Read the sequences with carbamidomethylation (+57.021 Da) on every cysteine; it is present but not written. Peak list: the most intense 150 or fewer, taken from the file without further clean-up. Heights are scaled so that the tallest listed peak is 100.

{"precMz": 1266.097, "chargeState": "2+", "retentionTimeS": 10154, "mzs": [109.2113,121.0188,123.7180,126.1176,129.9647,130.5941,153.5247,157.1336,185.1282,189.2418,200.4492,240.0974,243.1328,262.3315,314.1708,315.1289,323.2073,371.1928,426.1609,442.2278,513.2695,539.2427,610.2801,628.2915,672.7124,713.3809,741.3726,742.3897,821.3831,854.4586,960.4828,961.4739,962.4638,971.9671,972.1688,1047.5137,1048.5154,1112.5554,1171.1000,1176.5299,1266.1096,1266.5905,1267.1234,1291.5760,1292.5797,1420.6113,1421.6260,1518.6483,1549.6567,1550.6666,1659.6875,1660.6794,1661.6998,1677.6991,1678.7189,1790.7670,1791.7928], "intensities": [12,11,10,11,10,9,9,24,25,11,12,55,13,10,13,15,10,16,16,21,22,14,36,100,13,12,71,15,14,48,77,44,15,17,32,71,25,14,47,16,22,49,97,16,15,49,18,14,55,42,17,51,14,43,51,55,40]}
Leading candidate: AIEQADLLQEEDESPRSVLEEM
Chance of being right: 99%
Modifications: none | Formula: C105H171N27O43S | Theoretical neutral mass: 2530.1745 Da | From protein: AP-1 complex subunit sigma-1A (AP1S1, P61966) | Protein positions: 134-155
Peak labels:
| m/z | ion |
|---|---|
| 157.1336 | a2 |
| 185.1282 | b2 |
| 243.1328 | internal IE |
| 314.1708 | b3 |
| 315.1289 | internal QAD |
| 371.1928 | internal IEQ |
| 442.2278 | b4 |
| 513.2695 | b5 |
| 610.2801 | b6-18 |
| 628.2915 | b6 |
| 713.3809 | a7 |
| 741.3726 | b7 |
| 854.4586 | b8 |
| 960.4828 | y8 |
| 1047.5137 | y9 |
| 1048.5154 | y9 iso1 |
| 1176.5299 | y10 |
| 1291.5760 | y11 |
| 1292.5797 | y11 iso1 |
| 1420.6113 | y12 |
| 1421.6260 | y12 iso1 |
| 1549.6567 | y13 |
| 1550.6666 | y13 iso1 |
| 1659.6875 | y14-18 |
| 1660.6794 | y14-17 |
| 1677.6991 | y14 |

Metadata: Sampled organism(s): Homo sapiens. The sample: method: Q Exactive, LC-MS/MS. Fragmentation method: HCD.